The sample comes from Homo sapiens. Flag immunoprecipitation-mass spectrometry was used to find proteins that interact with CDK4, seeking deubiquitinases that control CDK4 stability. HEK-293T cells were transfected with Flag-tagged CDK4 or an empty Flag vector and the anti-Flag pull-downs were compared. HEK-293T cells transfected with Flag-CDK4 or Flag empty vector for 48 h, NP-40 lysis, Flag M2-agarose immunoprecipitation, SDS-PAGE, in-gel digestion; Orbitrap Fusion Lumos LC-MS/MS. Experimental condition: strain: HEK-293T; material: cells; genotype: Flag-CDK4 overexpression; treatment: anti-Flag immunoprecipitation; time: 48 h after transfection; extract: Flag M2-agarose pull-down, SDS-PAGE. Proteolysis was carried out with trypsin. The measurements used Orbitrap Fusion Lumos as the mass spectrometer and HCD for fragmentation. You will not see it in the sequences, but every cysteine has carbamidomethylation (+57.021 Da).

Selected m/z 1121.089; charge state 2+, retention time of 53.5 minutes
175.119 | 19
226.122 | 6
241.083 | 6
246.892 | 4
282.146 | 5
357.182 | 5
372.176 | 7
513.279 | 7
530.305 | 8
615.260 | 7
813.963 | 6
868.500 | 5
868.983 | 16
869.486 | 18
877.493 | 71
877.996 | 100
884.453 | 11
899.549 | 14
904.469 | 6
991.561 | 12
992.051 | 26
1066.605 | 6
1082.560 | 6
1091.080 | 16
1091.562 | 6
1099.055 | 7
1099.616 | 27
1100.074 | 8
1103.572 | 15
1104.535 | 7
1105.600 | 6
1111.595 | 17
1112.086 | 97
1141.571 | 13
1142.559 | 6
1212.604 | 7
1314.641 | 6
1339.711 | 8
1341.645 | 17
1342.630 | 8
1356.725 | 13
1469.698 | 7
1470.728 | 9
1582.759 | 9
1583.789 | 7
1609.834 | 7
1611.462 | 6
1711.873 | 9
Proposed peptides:
1. (carb)-SELDQLRQEAEQLKNQIR (0.35)
Neutral mass: 2240.163 Da
Fragment matches:
877.996 → y14 2+ isotope
1112.086 → precursor-H2O 2+
877.493 → y14 2+
1099.616 → y9
175.119 → y1
869.486 → y14-NH3 2+ isotope
868.983 → y14-NH3 2+
899.549 → y7
1356.725 → y11
991.561 → y16 2+
1711.873 → b14
1339.711 → y11-NH3
530.305 → y4
1342.630 → b11
1583.789 → b13
513.279 → y4-NH3
1142.559 → b9
904.469 → b15-H2O 2+
1314.641 → a11
868.500 → y14-H2O 2+
357.182 → int. LDQ